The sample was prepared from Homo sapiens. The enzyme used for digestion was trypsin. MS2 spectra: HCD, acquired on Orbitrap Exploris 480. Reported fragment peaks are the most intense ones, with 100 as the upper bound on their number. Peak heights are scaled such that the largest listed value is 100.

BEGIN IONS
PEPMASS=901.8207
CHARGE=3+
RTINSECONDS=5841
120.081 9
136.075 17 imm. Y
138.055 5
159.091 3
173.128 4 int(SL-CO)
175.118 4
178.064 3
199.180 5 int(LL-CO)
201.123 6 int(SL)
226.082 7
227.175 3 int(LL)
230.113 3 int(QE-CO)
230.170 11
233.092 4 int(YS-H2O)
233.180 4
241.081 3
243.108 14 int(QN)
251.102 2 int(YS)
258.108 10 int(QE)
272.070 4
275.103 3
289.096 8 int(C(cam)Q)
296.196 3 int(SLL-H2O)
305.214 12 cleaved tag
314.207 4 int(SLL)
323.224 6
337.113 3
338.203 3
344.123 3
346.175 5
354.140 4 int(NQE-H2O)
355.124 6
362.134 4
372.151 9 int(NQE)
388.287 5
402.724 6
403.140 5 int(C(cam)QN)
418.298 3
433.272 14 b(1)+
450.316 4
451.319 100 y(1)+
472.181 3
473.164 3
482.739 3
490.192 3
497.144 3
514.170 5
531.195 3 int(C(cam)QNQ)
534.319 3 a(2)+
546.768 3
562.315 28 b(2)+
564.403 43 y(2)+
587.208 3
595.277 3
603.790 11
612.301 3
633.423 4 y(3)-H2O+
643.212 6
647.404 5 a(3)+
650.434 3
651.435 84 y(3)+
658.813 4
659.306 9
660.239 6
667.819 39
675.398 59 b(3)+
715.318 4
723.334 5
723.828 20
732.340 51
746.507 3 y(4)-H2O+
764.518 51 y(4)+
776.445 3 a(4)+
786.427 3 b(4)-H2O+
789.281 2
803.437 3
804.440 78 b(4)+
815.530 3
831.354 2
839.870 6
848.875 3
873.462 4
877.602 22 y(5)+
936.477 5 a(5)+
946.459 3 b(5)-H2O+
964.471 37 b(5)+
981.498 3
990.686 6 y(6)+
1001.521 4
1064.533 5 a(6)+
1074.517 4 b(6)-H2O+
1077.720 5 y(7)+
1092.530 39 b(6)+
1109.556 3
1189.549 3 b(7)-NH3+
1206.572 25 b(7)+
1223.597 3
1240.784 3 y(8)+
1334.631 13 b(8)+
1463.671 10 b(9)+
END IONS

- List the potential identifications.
  (tmtpro)-QEIEC(cam)QNQEYSLLLSIK(tmtpro)
Certainty: 99%

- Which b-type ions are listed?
  b1, b2, b3, b4, b5, b6, b7, b8 and b9.

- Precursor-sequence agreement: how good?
  Using the theoretical m/z of 901.8221, one obtains an error of -1.6 ppm.